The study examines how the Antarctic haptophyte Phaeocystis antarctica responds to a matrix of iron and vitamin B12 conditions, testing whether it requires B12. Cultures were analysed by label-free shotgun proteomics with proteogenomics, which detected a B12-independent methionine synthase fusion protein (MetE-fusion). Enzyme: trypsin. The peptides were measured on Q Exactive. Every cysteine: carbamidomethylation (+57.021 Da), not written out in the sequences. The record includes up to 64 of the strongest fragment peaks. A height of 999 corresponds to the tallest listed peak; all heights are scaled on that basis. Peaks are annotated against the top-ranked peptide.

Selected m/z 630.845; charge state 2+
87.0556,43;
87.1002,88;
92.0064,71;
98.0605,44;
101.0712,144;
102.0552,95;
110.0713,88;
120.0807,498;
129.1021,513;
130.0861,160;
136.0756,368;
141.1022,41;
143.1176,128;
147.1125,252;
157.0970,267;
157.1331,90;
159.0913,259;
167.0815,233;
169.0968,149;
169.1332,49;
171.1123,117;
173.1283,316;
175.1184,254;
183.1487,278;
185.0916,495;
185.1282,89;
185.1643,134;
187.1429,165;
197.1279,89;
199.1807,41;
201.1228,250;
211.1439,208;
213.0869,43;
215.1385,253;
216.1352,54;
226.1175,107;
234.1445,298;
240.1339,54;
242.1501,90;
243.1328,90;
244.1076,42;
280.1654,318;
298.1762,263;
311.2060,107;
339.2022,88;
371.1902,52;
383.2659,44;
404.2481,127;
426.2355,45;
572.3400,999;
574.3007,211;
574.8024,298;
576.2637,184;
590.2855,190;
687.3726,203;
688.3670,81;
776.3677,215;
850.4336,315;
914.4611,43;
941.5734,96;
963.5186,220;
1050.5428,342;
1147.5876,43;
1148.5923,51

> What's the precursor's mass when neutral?
It is 1259.675 Da, since (m/z − 1.00728) × 2 gives that value.

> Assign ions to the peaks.
572.34  y6
129.10  y1-H2O
185.09  PS internal
136.08  immonium Y
1050.54  y10
280.17  b3-H2O
173.13  SL-CO internal
850.43  y8
234.14  y2
574.80  y11++ M+1
183.15  a2
157.10  PS-CO internal
298.18  b3
147.11  y1
201.12  SL internal
167.08  PS-H2O internal
963.52  y9
574.30  y11++
211.14  b2
687.37  y7
576.26  PSLYD internal
130.09  y1-NH3
169.10  PA internal
143.12  GL-CO internal
404.25  y4
171.11  GL internal
226.12  PAG internal
242.15  AGL internal
339.20  PAGL internal
216.14  y2-H2O
1148.59  y11 M+1
426.24  PAGLS internal
1147.59  y11
213.09  DP internal
914.46  b9
141.10  PA-CO internal

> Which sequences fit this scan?
IPSLYDPAGLSK, 99%

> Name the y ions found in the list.
y1, y2, y4, y6, y7, y8, y9, y10 and y11.

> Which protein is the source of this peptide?
Uncharacterized protein (PANT1444_LOCUS19382, A0A7S0I1K4), residues 162 to 173.